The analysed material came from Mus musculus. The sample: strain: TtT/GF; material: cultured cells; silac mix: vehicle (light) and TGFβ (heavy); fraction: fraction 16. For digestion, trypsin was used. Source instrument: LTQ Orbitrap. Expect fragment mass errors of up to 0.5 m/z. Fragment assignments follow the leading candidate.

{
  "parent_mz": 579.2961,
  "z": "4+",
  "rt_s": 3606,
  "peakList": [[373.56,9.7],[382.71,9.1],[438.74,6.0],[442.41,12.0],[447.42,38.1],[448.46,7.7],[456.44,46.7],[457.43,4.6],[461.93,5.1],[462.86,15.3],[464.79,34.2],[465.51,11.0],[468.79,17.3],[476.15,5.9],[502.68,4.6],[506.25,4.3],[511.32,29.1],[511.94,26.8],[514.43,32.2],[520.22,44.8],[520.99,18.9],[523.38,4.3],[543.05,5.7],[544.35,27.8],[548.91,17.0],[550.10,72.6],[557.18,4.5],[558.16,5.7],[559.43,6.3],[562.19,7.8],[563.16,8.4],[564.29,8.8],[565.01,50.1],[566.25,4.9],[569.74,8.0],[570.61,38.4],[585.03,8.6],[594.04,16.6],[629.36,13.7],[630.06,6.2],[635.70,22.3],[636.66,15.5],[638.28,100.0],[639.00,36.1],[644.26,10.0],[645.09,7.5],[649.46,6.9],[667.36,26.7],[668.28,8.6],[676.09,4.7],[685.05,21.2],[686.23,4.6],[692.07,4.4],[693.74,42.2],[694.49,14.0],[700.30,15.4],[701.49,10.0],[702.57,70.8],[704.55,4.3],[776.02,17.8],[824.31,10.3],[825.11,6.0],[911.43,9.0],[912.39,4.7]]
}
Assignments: y10²⁺ = 464.79, y11²⁺ = 514.43, y12²⁺ = 565.01, y13²⁺ = 638.28, y14²⁺ = 702.57, y14³⁺ = 468.79, y15²⁺ = 776.02, y16²⁺ = 824.31, y16³⁺ = 550.10, b5 = 523.38, b7 = 667.36, b8²⁺ = 382.71, b9²⁺ = 456.44, b10²⁺ = 520.22, b11²⁺ = 594.04, b13²⁺ = 693.74, b5-NH3 = 506.25, b6-H2O = 562.19, b6-NH3 = 563.16, b13-H2O²⁺ = 685.05, b12²⁺ or y7-NH3 = 644.26, b7 isotope = 668.28
Interpretation: GQHVTGSPFQFTVGPLGEGGAHK(+6) - 0.90
Elemental formula: C97[13C]6H154N30O31
Backbone bonds with an ion: 8 of 22
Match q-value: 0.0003
Neutral mass: 2313.155 Da